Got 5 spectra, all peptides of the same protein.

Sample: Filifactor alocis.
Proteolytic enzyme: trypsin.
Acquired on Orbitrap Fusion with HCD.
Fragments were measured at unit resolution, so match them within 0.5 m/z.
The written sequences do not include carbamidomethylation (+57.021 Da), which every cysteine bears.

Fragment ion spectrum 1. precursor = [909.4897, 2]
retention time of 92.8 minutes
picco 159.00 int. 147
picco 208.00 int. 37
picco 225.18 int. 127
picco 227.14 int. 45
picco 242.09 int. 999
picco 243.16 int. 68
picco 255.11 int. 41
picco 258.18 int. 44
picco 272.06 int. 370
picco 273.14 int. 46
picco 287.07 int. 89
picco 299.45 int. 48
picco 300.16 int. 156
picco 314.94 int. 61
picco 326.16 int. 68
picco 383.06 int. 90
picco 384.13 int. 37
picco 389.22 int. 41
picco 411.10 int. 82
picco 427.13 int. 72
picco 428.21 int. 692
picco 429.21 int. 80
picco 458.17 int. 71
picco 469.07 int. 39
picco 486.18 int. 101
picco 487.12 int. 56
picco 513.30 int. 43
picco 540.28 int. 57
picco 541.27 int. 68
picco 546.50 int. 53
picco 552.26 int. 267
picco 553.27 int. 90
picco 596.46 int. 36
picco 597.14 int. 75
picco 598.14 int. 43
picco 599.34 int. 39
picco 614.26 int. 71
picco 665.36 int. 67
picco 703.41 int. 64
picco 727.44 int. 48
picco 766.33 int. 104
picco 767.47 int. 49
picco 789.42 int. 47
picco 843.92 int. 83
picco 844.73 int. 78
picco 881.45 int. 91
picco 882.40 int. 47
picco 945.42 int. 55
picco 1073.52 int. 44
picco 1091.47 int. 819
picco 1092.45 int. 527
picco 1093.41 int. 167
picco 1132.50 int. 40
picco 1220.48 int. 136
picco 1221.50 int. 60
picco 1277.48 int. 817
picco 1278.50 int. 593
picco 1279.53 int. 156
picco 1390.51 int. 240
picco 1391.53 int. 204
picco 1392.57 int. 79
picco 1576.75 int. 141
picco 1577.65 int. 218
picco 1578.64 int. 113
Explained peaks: 389.22: y3, 552.26: y4, 665.36: y5, 766.33: y6, 881.45: y7, 1091.47: y9, 546.50: y9++, 1220.48: y10, 1277.48: y11, 1390.51: y12, 1576.75: y13, 242.09: b2, 428.21: b3, 541.27: b4, 727.44: b6, 258.18: y2-H2O, 1073.52: y9-H2O, 843.92: y14-H2O++, 225.18: b2-NH3, 411.10: b3-NH3, 513.30: a4, 159.00: immonium W, 429.21: b3 M+1, 553.27: y4 M+1, 767.47: y6 M+1, 882.40: y7 M+1, 1092.45: y9 M+1, 1221.50: y10 M+1, 1278.50: y11 M+1, 1391.53: y12 M+1
Hits:
1) IQWIGEPIDTIYLEK, 99%

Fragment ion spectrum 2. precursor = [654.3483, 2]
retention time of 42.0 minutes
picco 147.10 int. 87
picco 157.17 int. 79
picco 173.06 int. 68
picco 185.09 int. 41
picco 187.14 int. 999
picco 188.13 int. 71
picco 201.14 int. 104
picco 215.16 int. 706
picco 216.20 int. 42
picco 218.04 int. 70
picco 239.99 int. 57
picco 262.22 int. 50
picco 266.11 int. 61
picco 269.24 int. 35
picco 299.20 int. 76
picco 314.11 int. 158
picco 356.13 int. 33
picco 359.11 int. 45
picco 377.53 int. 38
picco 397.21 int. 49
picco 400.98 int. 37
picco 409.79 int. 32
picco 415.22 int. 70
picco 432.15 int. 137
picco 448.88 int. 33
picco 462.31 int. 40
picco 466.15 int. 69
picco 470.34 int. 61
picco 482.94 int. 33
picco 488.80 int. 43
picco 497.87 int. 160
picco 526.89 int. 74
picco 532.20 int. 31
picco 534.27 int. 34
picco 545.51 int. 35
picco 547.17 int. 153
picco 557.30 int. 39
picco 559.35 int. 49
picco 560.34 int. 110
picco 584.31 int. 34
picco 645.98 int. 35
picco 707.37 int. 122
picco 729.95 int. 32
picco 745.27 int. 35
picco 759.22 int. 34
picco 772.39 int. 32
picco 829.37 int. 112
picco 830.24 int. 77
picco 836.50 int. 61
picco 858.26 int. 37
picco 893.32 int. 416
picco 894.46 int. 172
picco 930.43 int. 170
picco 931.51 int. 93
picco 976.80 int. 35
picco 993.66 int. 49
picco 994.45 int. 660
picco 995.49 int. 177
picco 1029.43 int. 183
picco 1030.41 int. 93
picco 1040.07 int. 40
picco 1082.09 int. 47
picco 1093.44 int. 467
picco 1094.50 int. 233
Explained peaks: 147.10: y1, 218.04: y2, 432.15: y4, 560.34: y6, 707.37: y7, 836.50: y8, 893.32: y9, 994.45: y10, 497.87: y10++, 1093.44: y11, 547.17: y11++, 215.16: b2, 314.11: b3, 201.14: y2-NH3, 397.21: b4-H2O, 858.26: b9-H2O, 187.14: a2, 894.46: y9 M+1, 995.49: y10 M+1, 1094.50: y11 M+1
Hits:
1) TIVTGEM(ox)GATIAK, 99%

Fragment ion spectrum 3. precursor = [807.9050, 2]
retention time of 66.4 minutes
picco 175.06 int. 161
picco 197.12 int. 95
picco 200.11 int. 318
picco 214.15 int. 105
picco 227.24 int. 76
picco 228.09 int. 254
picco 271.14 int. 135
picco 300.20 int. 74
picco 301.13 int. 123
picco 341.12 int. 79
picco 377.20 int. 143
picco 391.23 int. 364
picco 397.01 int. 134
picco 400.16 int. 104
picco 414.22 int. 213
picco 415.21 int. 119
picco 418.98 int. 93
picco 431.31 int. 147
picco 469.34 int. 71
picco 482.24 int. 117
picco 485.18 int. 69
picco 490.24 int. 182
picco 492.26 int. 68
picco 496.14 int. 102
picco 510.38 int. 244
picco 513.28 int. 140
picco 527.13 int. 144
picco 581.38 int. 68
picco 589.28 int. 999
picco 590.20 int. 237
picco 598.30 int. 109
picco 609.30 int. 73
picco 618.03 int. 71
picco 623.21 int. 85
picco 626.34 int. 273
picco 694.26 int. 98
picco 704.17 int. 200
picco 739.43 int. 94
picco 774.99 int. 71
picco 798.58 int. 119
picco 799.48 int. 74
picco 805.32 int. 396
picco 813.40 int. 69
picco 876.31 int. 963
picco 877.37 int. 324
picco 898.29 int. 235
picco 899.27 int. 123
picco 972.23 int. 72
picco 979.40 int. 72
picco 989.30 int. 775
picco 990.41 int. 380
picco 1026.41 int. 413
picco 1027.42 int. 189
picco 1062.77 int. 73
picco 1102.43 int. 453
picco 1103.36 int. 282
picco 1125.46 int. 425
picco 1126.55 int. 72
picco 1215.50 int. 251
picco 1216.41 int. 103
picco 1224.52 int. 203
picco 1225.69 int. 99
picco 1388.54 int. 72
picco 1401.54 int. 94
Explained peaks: 175.06: y1, 377.20: y3, 492.26: y4, 589.28: y5, 704.17: y6, 805.32: y7, 876.31: y8, 989.30: y9, 1102.43: y10, 1215.50: y11, 1401.54: y13, 214.15: b2, 271.14: b3, 400.16: b4, 513.28: b5, 626.34: b6, 739.43: b7, 1026.41: b10, 972.23: y9-NH3, 197.12: b2-NH3, 496.14: b5-NH3, 609.30: b6-NH3, 485.18: a5, 598.30: a6, 590.20: y5 M+1, 877.37: y8 M+1, 990.41: y9 M+1, 1027.42: b10 M+1, 1103.36: y10 M+1, 1216.41: y11 M+1
Hits:
1) VNGELLIATDPDSDR, 99%

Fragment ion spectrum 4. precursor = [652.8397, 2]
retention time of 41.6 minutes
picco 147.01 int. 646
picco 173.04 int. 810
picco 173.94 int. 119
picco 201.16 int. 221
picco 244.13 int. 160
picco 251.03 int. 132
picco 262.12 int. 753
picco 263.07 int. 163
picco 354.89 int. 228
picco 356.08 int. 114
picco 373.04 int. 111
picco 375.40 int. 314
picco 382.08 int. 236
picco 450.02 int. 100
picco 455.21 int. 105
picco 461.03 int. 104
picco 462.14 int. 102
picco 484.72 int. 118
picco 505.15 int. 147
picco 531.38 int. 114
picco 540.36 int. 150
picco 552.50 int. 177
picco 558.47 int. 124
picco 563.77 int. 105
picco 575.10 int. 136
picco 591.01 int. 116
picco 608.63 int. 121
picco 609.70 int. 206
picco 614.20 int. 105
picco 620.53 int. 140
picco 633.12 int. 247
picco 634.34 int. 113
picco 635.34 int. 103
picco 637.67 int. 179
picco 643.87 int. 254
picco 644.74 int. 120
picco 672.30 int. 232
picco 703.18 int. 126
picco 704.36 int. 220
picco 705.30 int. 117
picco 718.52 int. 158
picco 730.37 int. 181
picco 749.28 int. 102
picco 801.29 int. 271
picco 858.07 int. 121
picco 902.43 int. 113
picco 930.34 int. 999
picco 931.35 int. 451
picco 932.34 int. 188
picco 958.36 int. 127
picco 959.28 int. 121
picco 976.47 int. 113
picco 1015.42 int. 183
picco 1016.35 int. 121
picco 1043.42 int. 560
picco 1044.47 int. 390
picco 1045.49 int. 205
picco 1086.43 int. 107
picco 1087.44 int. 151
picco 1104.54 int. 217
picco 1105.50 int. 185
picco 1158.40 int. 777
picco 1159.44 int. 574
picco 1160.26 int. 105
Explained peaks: 147.01: y1, 262.12: y2, 375.40: y3, 633.12: y5, 1104.54: y9, 201.16: b2, 672.30: b6, 801.29: b7, 930.34: b8, 1043.42: b9, 1158.40: b10, 1086.43: y9-H2O, 1087.44: y9-NH3, 173.04: a2, 373.04: a4, 643.87: precursor-H2O++, 931.35: b8 M+1, 1044.47: b9 M+1, 1105.50: y9 M+1, 1159.44: b10 M+1
Hits:
1) SLSLRDEEIDK, 99%

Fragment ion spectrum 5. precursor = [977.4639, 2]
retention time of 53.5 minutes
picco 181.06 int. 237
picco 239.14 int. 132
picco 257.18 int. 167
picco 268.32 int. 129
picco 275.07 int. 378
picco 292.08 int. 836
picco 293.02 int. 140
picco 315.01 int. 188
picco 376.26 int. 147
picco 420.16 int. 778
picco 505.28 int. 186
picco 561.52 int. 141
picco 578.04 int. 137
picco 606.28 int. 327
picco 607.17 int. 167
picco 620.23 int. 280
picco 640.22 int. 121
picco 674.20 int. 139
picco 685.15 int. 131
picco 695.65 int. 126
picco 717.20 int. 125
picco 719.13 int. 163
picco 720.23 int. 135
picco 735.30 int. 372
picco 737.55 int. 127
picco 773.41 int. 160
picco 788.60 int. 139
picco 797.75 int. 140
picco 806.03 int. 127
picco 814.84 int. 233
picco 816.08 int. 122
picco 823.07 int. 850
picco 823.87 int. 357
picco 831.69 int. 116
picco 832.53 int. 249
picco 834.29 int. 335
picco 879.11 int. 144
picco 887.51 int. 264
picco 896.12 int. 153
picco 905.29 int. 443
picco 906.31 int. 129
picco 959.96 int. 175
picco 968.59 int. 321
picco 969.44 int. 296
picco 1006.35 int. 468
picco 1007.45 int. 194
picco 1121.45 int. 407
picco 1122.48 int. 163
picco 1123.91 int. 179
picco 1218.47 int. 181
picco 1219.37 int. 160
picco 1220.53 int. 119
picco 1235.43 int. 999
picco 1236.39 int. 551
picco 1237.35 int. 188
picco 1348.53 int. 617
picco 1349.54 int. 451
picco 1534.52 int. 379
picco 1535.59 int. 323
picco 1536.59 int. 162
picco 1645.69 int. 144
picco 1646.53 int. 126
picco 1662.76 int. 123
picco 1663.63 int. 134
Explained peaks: 275.07: y2, 376.26: y3, 505.28: y4, 620.23: y5, 735.30: y6, 834.29: y7, 905.29: y8, 1006.35: y9, 1121.45: y10, 1235.43: y11, 1348.53: y12, 1534.52: y13, 1662.76: y14, 831.69: y14++, 292.08: b2, 420.16: b3, 606.28: b4, 719.13: b5, 717.20: y6-H2O, 1218.47: y11-NH3, 1645.69: y14-NH3, 968.59: precursor-H2O++, 607.17: b4 M+1, 906.31: y8 M+1, 1007.45: y9 M+1, 1122.48: y10 M+1, 1236.39: y11 M+1, 1349.54: y12 M+1, 1535.59: y13 M+1, 1646.53: y14-NH3 M+1, 1663.63: y14 M+1
Hits:
1) YQQWLNDTAVDDETKK, 99%

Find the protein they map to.
Phosphoglucomutase (HMPREF0389_00891, D6GQB6).

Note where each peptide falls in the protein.
YQQWLNDTAVDDETKK (7-22), IQWIGEPIDTIYLEK (200-214), SLSLRDEEIDK (217-227), VNGELLIATDPDSDR (293-307), TIVTGEMGATIAK (353-365).

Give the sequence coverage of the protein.
They cover 70 of 572 residues (12%).